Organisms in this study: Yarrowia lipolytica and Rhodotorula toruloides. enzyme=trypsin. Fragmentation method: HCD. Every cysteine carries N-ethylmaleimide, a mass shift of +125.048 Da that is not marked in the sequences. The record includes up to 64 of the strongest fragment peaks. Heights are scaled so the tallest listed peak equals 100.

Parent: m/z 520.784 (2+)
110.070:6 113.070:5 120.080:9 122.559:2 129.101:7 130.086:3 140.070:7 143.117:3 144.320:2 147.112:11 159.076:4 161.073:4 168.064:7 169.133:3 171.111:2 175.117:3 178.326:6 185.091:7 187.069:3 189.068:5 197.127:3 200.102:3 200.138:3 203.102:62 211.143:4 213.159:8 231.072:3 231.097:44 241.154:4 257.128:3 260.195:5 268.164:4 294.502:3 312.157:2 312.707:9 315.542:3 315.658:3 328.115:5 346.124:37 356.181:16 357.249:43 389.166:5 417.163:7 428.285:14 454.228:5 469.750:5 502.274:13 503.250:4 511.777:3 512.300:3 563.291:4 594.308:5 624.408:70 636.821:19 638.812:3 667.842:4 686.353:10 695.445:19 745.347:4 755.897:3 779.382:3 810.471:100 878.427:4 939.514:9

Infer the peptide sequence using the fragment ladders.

The 2+ precursor at m/z 520.784 corresponds to a neutral mass of 1039.553 Da.

y ladder from the C-terminus, baseline water + proton = 19.018:
y1 147.112: +128.094 = K
y2 260.195: +113.083 = L/I
y3 357.249: +97.054 = P
y4 428.285: +71.036 = A
y6 624.408: +196.123 = a gap, perhaps P + V
y7 695.445: +71.037 = A
y8 810.471: +115.026 = D
y9 939.514: +129.043 = E
MH+ exceeds the last y ion by 101.05, corresponding to T

Stepping through the b ions from the N-terminus, beginning from a proton (1.007):
b2 231.097: +230.090 = a gap, perhaps E + T, or M + V
b3 346.124: +115.027 = D
b4 417.163: +71.039 = A

Partial sequence: TEDA<196.123>APLK. L = Leu or Ile.

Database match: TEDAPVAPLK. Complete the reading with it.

The gap of 196.123 is PV, calculated 196.121.
Total: 1039.555 Da calculated, 1039.553 Da from the precursor.

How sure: 0.99
Fragment annotation: 147.112 (y1); 260.195 (y2); 357.249 (y3); 428.285 (y4); 624.408 (y6); 312.707 (y6^2); 695.445 (y7); 810.471 (y8); 939.514 (y9); 231.097 (b2); 346.124 (b3); 417.163 (b4); 129.101 (y1-H2O); 130.086 (y1-NH3); 328.115 (b3-H2O); 203.102 (a2); 389.166 (a4); 511.777 (parent-H2O^2); 143.117 (internal VA-CO); 159.076 (internal DA-CO); 169.133 (internal PV-CO); 171.111 (internal VA); 187.069 (internal DA); 197.127 (internal PV); 211.143 (internal PL); 268.164 (internal APV)